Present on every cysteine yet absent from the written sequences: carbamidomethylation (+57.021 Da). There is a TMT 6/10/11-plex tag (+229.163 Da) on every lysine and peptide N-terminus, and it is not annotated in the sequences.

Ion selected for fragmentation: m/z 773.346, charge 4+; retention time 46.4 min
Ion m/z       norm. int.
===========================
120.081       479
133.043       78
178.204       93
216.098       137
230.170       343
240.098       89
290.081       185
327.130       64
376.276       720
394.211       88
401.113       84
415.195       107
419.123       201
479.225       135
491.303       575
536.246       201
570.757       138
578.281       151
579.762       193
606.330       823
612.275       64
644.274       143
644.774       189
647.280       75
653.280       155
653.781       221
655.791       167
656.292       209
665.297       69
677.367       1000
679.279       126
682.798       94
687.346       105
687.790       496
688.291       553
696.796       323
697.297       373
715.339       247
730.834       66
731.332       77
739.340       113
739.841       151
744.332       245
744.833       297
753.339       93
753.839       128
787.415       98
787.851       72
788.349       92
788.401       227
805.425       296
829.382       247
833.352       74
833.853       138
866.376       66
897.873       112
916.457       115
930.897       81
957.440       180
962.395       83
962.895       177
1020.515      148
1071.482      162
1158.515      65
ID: STCHNQNSM(+15.99)SICEEFSQQADDK
Probability: 0.99
Competing matches: none found
Mods: oxidation on M9
Peaks accounted for: y(4)+ (677.367) | y(3)+ (606.330) | y(1)+ (376.276) | y(2)+ (491.303) | b(10)-H2O++ isotope (688.291) | b(10)-H2O++ (687.790) | F immonium (120.081) | b(10)++ isotope (697.297) | intact tag (230.170) | b(10)++ (696.796) | b(11)-H2O++ isotope (744.833) | y(5)+ (805.425) | b(5)+ (829.382) | b(4)+ (715.339) | b(11)-H2O++ (744.332) | y(5)-NH3+ (788.401) | b(9)++ isotope (653.781) | b(7)++ (536.246) | internal CEE (419.123) | b(8)++ (579.762) | b(9)-H2O++ isotope (644.774) | internal CE (290.081) | b(6)+ (957.440) | b(14)++ isotope (962.895) | b(7)+ (1071.482) | b(9)++ (653.280) | b(3)+ (578.281) | y(7)+ (1020.515) | b(9)-H2O++ (644.274) | b(8)-H2O++ (570.757) | b(12)++ isotope (833.853) | internal SQ (216.098) | b(6)++ (479.225) | b(11)++ isotope (753.839) | y(6)-NH3+ (916.457) | b(13)++ (897.873) | b(5)++ (415.195) | a(4)+ (687.346) | y(5)-H2O+ (787.415) | b(11)++ (753.339) | y(5)-H2O++ (394.211) | internal CEE-H2O (401.113) | b(14)++ (962.395) | C(cam) immonium (133.043) | b(12)++ (833.352) | b(8)+ (1158.515)

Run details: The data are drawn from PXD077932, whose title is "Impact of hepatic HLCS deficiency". The sample comes from Mus musculus. Sample details: run type: fraction series; material: liver; genotype: Hlcs floxed; time: 24 h fasted; tmt mix: eGFP-injected control and iCre-injected Hlcs liver knockout; fraction: 12. Cleavage enzyme: trypsin. Acquisition details: instrument Orbitrap Fusion Lumos, fragmentation HCD.